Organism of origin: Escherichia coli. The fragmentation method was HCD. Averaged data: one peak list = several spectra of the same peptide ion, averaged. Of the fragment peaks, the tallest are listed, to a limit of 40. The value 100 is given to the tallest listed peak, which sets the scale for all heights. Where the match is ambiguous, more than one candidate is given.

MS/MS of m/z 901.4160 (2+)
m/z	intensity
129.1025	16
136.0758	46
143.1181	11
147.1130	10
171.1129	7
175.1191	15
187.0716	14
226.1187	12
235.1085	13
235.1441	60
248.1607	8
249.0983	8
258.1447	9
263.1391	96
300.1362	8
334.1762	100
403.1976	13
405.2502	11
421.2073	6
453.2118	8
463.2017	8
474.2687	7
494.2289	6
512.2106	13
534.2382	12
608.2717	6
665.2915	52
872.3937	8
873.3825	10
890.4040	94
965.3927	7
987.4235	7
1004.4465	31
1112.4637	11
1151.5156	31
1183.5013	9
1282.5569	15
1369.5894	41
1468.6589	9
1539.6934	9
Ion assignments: b3 (334.18), b2 (263.14), y8 (890.40), a2 (235.14), y6 (665.29), Imm-Y (136.08), y12 (1369.59), y9 (1004.45), y10 (1151.52), y1-H2O (129.10), y11 (1282.56), internal YA (235.11), internal PQGND (512.21), internal PQ (226.12), internal AV-CO (143.12), y1 (147.11), y8-NH3 (873.38), y13 (1468.66), y14 (1539.69), internal AVS (258.14), y2 (248.16), y8-H2O (872.39), internal AV (171.11), y9-NH3 (987.42), y4 (494.23), internal YAVS (421.21), y5 (608.27)
Candidate peptides:
1. VYAVSMFNPQGNDMTK [99%]
Mods: none
Molecular formula: C78H120N20O25S2
Calculated monoisotopic mass: 1800.8175 Da
Bond coverage: 12 of 15